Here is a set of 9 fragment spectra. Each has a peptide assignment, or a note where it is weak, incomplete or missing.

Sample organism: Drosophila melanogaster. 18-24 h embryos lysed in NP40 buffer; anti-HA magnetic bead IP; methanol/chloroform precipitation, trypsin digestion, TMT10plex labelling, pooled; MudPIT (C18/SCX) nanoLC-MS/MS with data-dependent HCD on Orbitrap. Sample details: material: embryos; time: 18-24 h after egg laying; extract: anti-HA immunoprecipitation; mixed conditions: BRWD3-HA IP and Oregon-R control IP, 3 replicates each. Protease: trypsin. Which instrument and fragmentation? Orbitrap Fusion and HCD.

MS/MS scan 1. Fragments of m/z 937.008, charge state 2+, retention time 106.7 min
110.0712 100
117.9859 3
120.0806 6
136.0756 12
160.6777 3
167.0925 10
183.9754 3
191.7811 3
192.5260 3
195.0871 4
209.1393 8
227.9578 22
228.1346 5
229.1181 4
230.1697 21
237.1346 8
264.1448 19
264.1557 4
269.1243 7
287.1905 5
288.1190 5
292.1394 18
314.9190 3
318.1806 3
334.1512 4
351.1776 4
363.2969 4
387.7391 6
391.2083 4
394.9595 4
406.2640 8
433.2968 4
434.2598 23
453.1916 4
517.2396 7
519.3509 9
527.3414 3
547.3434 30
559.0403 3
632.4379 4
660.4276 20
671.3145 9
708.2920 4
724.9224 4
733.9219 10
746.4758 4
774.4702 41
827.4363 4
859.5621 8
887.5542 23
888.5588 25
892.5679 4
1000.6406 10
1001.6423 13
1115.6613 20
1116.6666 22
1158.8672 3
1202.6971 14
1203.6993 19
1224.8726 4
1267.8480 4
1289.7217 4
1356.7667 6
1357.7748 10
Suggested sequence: (tmt)-GFLINLIDSPGHVDF, 0.99
PTMs: a TMT 6/10/11-plex tag on the N-terminus | Calculated monoisotopic mass: 1871.9984 Da | Bond coverage: 10 of 14 | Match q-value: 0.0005 | Measured neutral mass: 1872.001 Da | Stretches of unproven order: P10-G11, H12-F15
Matched peaks: y(4) at 517.2396 | y(6) at 671.3145 | b(1) at 287.1905 | b(2) at 434.2598 | b(3) at 547.3434 | b(4) at 660.4276 | b(5) at 774.4702 | b(6) at 887.5542 | b(7) at 1000.6406 | b(8) at 1115.6613 | b(9) at 1202.6971 | b(11) at 1356.7667 | a(2) at 406.2640 | a(3) at 519.3509 | a(5) at 746.4758 | a(6) at 859.5621 | int. GH-CO at 167.0925 | int. GH at 195.0871 | int. HV-CO at 209.1393 | int. IN at 228.1346 | int. ID at 229.1181 | int. HV at 237.1346 | int. PGH at 292.1394 | int. PGHV at 391.2083 | imm H at 110.0712 | imm F at 120.0806 | intact tag at 230.1697 | b(6) isotope at 888.5588 | b(7) isotope at 1001.6423 | b(8) isotope at 1116.6666 | b(9) isotope at 1203.6993

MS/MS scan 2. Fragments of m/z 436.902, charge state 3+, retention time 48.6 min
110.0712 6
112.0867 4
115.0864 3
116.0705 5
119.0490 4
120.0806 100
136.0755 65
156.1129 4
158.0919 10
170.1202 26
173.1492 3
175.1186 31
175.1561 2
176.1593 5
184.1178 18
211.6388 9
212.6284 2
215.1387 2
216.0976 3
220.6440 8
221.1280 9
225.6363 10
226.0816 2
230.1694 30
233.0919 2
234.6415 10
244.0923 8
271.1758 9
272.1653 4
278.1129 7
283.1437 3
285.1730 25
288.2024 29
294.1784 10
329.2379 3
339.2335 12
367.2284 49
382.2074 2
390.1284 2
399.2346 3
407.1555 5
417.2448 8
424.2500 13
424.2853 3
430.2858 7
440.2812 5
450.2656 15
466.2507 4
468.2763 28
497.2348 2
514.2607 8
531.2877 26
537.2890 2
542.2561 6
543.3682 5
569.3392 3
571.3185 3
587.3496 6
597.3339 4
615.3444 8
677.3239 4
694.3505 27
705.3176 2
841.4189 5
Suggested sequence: (tmt)-HTFYNELR, 0.99
PTMs: a TMT 6/10/11-plex tag on the N-terminus | Calculated monoisotopic mass: 1307.6825 Da | Bond coverage: 7 of 7 | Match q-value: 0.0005 | Measured neutral mass: 1307.684 Da | Stretches of unproven order: none
Matched peaks: y(1) at 175.1186 | y(2) at 288.2024 | y(3) at 417.2448 | y(4) at 531.2877 | y(5) at 694.3505 | y(6) at 841.4189 | b(1) at 367.2284 | b(1)++ at 184.1178 | b(2) at 468.2763 | b(2)++ at 234.6415 | b(3) at 615.3444 | y(1)-NH3 at 158.0919 | y(2)-NH3 at 271.1758 | y(3)-H2O at 399.2346 | y(4)-NH3 at 514.2607 | y(5)-NH3 at 677.3239 | b(2)-H2O at 450.2656 | b(2)-H2O++ at 225.6363 | b(3)-H2O at 597.3339 | a(1) at 339.2335 | a(2) at 440.2812 | a(3) at 587.3496 | int. NE-CO at 216.0976 | int. NE-H2O at 226.0816 | int. NE at 244.0923 | int. YN at 278.1129 | int. YNE at 407.1555 | imm H at 110.0712 | imm R-NH3 at 112.0867 | imm F at 120.0806 | imm Y at 136.0755 | intact tag at 230.1694

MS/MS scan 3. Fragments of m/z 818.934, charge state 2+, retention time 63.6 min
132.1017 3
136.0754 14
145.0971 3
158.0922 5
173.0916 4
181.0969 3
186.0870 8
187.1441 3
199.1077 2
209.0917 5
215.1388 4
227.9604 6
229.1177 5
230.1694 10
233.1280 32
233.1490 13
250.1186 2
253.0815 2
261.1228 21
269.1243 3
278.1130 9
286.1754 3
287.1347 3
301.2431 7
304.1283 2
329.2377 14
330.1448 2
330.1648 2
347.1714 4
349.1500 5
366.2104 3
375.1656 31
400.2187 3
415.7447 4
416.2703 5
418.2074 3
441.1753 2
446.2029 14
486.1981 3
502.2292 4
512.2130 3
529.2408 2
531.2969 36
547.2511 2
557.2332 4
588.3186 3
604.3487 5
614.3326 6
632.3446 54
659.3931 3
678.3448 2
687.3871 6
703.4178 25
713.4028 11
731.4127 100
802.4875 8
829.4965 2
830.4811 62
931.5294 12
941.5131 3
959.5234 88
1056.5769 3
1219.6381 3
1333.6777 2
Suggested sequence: (tmt)-VSDTVVEPYNATL, 0.99
PTMs: a TMT 6/10/11-plex tag on the N-terminus | Calculated monoisotopic mass: 1635.8559 Da | Bond coverage: 12 of 12 | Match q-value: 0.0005 | Measured neutral mass: 1635.853 Da | Stretches of unproven order: none
Matched peaks: y(1) at 132.1017 | y(2) at 233.1490 | y(6) at 678.3448 | b(1) at 329.2377 | b(2) at 416.2703 | b(3) at 531.2969 | b(4) at 632.3446 | b(5) at 731.4127 | b(6) at 830.4811 | b(7) at 959.5234 | b(8) at 1056.5769 | b(9) at 1219.6381 | b(10) at 1333.6777 | y(2)-H2O at 215.1388 | y(3)-H2O at 286.1754 | y(4)-H2O at 400.2187 | b(4)-H2O at 614.3326 | b(5)-H2O at 713.4028 | b(7)-H2O at 941.5131 | a(1) at 301.2431 | a(4) at 604.3487 | a(5) at 703.4178 | a(6) at 802.4875 | a(7) at 931.5294 | int. AT-CO at 145.0971 | int. NA-CO at 158.0922 | int. AT at 173.0916 | int. NA at 186.0870 | int. VE at 229.1177 | int. PY-CO at 233.1280 | int. YN-CO at 250.1186 | int. PY at 261.1228 | int. NAT-H2O at 269.1243 | int. YN at 278.1130 | int. NAT at 287.1347 | int. YNA at 349.1500 | int. PYN at 375.1656 | int. PYNA at 446.2029 | int. PYNAT at 547.2511 | imm Y at 136.0754 | intact tag at 230.1694

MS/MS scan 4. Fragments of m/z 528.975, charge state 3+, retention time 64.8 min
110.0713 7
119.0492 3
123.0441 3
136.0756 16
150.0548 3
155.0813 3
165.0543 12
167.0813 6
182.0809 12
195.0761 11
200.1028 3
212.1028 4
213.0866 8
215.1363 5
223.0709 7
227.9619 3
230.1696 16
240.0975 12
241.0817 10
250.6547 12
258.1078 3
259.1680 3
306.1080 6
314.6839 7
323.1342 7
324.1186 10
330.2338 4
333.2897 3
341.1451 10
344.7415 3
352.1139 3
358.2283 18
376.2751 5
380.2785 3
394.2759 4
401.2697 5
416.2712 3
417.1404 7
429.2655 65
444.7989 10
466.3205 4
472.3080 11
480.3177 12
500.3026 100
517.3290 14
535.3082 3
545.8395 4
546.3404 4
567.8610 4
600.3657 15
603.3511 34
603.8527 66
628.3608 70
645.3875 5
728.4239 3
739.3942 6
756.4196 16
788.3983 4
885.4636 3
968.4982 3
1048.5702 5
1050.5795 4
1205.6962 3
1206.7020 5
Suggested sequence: (tmt)-K(tmt)TVTAMDVVY, 0.85; other, 0.15
PTMs: a TMT 6/10/11-plex tag on the N-terminus and a TMT 6/10/11-plex tag on K1 | Calculated monoisotopic mass: 1583.8999 Da | Bond coverage: 7 of 9 | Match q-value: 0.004 | Measured neutral mass: 1583.903 Da | Stretches of unproven order: K1-T2
Matched peaks: y(1) at 182.0809 | b(2)++ at 344.7415 | b(3)++ at 394.2759 | b(4)++ at 444.7989 | b(5)++ at 480.3177 | b(6)++ at 545.8395 | b(7) at 1205.6962 | b(7)++ at 603.3511 | imm Y at 136.0756 | intact tag at 230.1696 | b(6)++ isotope at 546.3404

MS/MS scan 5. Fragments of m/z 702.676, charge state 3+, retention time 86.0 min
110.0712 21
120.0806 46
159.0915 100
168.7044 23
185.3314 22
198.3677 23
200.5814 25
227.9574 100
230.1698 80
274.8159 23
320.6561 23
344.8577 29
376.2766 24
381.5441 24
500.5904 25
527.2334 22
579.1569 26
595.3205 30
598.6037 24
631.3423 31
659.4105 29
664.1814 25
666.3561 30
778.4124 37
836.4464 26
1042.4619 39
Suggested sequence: (tmt)-NMGVFWVSC(cam)EAGSYIR isolated at M+1, 0.90
PTMs: a TMT 6/10/11-plex tag on the N-terminus and carbamidomethylation on C9 | Calculated monoisotopic mass: 2104.0073 Da | Bond coverage: 5 of 15 | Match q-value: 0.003 | Measured neutral mass: 2105.006 Da (M+1 peak) | Stretches of unproven order: N1-V4, W6-V7, S8-E10, G12-R16
Matched peaks: y(5) at 595.3205 | y(6) at 666.3561 | y(9) at 1042.4619 | b(4) at 631.3423 | b(5) at 778.4124 | imm F at 120.0806 | imm W at 159.0915 | intact tag at 230.1698

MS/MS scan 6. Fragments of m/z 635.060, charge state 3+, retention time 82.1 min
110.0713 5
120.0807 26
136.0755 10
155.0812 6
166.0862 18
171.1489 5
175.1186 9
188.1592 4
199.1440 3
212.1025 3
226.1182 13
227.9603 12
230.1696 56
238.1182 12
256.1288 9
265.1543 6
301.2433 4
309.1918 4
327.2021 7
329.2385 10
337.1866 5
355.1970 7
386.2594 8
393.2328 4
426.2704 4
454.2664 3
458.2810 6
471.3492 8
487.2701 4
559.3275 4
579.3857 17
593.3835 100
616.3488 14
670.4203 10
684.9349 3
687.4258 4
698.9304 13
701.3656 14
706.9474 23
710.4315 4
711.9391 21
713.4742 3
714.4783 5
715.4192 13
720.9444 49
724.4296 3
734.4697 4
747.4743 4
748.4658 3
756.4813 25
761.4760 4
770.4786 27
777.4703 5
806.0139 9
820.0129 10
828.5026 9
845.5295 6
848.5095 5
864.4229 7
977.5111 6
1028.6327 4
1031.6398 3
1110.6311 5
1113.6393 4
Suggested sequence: (tmt)-VETGVLK(tmt)PGTVVVF, 0.99
PTMs: a TMT 6/10/11-plex tag on the N-terminus and a TMT 6/10/11-plex tag on K7 | Calculated monoisotopic mass: 1902.1596 Da | Bond coverage: 12 of 13 | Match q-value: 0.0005 | Measured neutral mass: 1902.158 Da | Stretches of unproven order: P8-G9
Matched peaks: y(1) at 166.0862 | y(2) at 265.1543 | b(1) at 329.2385 | b(2) at 458.2810 | b(3) at 559.3275 | b(4) at 616.3488 | b(5) at 715.4192 | b(6) at 828.5026 | b(7)++ at 593.3835 | b(9)++ at 670.4203 | b(10)++ at 720.9444 | b(11)++ at 770.4786 | b(12)++ at 820.0129 | b(10)-H2O++ at 711.9391 | b(11)-H2O++ at 761.4760 | a(1) at 301.2433 | a(5) at 687.4258 | int. PG at 155.0812 | int. VV-CO at 171.1489 | int. VV at 199.1440 | int. PGT-H2O at 238.1182 | int. PGT at 256.1288 | int. PGTV at 355.1970 | int. PGTVV at 454.2664 | int. LK(tmt) at 471.3492 | imm F at 120.0807 | intact tag at 230.1696

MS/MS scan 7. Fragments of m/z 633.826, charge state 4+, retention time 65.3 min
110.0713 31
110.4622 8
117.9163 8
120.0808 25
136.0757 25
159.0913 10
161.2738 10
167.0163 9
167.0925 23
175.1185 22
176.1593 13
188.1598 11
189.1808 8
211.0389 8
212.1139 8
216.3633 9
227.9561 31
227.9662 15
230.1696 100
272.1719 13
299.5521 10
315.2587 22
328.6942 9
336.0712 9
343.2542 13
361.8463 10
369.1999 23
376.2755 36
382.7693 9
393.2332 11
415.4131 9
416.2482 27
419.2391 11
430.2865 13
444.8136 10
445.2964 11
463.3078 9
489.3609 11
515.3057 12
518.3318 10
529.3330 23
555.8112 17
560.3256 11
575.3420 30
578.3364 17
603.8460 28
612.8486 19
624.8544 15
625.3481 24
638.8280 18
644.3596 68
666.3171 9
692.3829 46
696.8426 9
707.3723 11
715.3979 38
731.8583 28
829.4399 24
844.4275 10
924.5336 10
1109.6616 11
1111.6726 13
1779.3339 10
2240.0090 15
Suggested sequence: (tmt)-WLDANQLADK(tmt)EEYEH(cam)R, 0.75; other, 0.25
Measured neutral mass: 2531.275 Da
Matched peaks: y(1) at 175.1185 | y(2) at 369.1999 | y(7)++ at 638.8280 | y(9)++ at 731.8583 | b(1) at 416.2482 | b(2) at 529.3330 | b(3) at 644.3596 | b(4) at 715.3979 | b(5) at 829.4399 | imm H at 110.0713 | imm Y at 136.0757 | imm W at 159.0913 | intact tag at 230.1696

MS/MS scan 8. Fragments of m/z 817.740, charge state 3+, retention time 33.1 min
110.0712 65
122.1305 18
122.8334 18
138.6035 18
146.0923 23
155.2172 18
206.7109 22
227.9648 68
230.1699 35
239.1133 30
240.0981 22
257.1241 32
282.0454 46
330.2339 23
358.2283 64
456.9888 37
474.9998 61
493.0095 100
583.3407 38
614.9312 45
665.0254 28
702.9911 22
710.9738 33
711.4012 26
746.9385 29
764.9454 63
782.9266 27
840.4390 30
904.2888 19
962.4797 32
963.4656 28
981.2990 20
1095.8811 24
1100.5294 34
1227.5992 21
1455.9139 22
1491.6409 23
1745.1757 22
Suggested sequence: (tmt)-QPQQQ(deam)QQQQHFQQQQQR, 0.40; other, 0.60
Measured neutral mass: 2450.198 Da
Matched peaks: y(7) at 962.4797 | y(9) at 1227.5992 | b(1) at 358.2283 | b(3) at 583.3407 | b(4) at 711.4012 | b(5) at 840.4390 | a(1) at 330.2339 | imm H at 110.0712 | intact tag at 230.1699

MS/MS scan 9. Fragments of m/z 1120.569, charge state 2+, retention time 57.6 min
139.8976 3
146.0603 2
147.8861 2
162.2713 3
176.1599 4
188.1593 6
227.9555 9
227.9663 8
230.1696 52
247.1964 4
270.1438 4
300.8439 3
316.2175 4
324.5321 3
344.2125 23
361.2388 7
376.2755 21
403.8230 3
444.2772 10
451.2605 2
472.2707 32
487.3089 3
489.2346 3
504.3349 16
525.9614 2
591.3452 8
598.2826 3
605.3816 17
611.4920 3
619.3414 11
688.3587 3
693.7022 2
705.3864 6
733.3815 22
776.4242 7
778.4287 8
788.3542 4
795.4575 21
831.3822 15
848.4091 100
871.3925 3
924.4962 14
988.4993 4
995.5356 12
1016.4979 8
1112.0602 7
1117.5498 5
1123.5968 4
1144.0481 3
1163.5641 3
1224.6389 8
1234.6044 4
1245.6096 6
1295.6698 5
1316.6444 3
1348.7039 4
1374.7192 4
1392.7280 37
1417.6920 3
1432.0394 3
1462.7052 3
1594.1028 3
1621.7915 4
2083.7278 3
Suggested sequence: (tmt)-NQFNDPATQAEW(kyn)TQK(tmt), 0.90
PTMs: a TMT 6/10/11-plex tag on the N-terminus, oxidation to kynurenine on W12 and a TMT 6/10/11-plex tag on K15 | Calculated monoisotopic mass: 2239.1275 Da | Bond coverage: 14 of 14 | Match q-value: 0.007 | Measured neutral mass: 2239.123 Da | Stretches of unproven order: none
Matched peaks: y(1) at 376.2755 | y(2) at 504.3349 | y(3) at 605.3816 | y(4) at 795.4575 | y(5) at 924.4962 | y(6) at 995.5356 | y(7) at 1123.5968 | y(8) at 1224.6389 | y(9) at 1295.6698 | y(10) at 1392.7280 | y(12) at 1621.7915 | b(1) at 344.2125 | b(2) at 472.2707 | b(3) at 619.3414 | b(4) at 733.3815 | b(5) at 848.4091 | b(7) at 1016.4979 | b(8) at 1117.5498 | b(9) at 1245.6096 | b(10) at 1316.6444 | y(2)-NH3 at 487.3089 | y(4)-NH3 at 778.4287 | y(10)-H2O at 1374.7192 | y(10)-NH3++ at 688.3587 | b(5)-NH3 at 831.3822 | a(1) at 316.2175 | a(2) at 444.2772 | a(3) at 591.3452 | a(4) at 705.3864 | a(7) at 988.4993 | parent-NH3++ at 1112.0602 | int. PAT at 270.1438 | int. PATQAE at 598.2826 | intact tag at 230.1696